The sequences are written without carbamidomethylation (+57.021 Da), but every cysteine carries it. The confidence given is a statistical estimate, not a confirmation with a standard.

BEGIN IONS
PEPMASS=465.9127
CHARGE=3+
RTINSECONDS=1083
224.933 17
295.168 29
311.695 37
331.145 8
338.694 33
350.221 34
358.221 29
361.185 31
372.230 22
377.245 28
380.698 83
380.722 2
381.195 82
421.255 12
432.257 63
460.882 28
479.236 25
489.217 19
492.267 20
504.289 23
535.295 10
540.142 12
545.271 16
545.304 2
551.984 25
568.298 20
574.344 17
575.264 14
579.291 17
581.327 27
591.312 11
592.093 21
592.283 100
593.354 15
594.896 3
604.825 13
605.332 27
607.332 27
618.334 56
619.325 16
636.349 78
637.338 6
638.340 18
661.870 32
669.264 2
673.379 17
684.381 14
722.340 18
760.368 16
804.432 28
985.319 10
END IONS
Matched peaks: y_4 at 432.257, y_5 +C at 592.283, y_7 +PA at 760.368, y_7++ at 380.698, b_3 +VHL at 350.221, b_4 +A at 421.255, b_6 +GG at 535.295, b_7 +T at 636.349, b_9 +PA at 804.432, y_5-NH3 at 575.264, y_10-H2O++ at 479.236, b_7-H2O at 618.334, internal CGL at 331.145
Hits:
* VHLAGGTPACGLSR, probability 90%
Elemental formula: C58H98N20O18S | Calculated monoisotopic mass: 1394.7089 Da | Matched intensity: 40% | Bonds covered: 6 of 13 | Neutral mass: 1394.716 Da | Residues the ladder does not order: V1-L3, P8-A9, G11-R14

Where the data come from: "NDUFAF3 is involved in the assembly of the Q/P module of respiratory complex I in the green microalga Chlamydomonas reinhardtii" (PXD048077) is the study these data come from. The sample derives from Chlamydomonas reinhardtii. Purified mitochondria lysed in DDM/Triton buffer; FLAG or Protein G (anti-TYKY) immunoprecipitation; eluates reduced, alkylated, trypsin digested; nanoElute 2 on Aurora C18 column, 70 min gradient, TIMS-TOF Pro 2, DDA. Experimental condition: material: purified mitochondria; extract: immunoprecipitation eluate. Protease used: trypsin. The data come from Q Exactive.